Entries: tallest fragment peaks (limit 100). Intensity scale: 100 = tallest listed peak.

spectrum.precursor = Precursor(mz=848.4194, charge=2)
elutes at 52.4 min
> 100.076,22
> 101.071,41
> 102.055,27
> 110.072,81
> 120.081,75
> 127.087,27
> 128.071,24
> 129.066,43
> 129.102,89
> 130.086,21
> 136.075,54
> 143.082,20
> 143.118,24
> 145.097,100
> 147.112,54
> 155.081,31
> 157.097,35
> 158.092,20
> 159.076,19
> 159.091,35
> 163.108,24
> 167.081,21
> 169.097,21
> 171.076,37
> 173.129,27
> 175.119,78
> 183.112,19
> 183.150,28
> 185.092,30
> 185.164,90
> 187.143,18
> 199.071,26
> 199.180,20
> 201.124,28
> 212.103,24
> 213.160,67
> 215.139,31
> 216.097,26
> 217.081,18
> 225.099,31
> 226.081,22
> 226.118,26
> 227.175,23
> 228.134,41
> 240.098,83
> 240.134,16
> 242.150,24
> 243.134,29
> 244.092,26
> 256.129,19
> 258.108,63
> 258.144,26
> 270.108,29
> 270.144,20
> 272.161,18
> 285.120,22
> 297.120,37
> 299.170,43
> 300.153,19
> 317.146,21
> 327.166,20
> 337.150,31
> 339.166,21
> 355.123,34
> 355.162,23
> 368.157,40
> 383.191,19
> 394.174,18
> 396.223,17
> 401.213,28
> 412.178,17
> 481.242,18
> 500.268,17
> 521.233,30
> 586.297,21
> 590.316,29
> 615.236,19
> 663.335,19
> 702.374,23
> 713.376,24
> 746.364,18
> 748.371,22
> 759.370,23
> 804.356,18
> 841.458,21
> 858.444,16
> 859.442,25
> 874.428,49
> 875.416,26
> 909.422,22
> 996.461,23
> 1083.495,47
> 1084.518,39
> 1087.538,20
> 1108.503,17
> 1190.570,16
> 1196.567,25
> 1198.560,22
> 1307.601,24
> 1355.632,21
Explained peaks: 147.112 y(1), 746.364 y(6), 909.422 y(7), 996.461 y(8), 1083.495 y(9), 1196.567 y(10), 213.160 b(2), 500.268 b(5), 1307.601 b(12), 129.102 y(1)-H2O, 130.086 y(1)-NH3, 258.144 y(2)-H2O, 185.164 a(2), 102.055 immonium E, 136.075 immonium Y
Matches:
#1 VLESALSSYNENLEK - 90%
Molecular formula: C73H118N18O28
Precursor mass error: -7.1 ppm
Cleavages seen: 8 of 14
Measured neutral mass: 1694.824 Da
Order taken from the database: V1-L2, E3-A5, N10-N12, L13-E14

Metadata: The sample material stems from Drosophila melanogaster. Digestion protease: trypsin. Acquired on Q Exactive with HCD.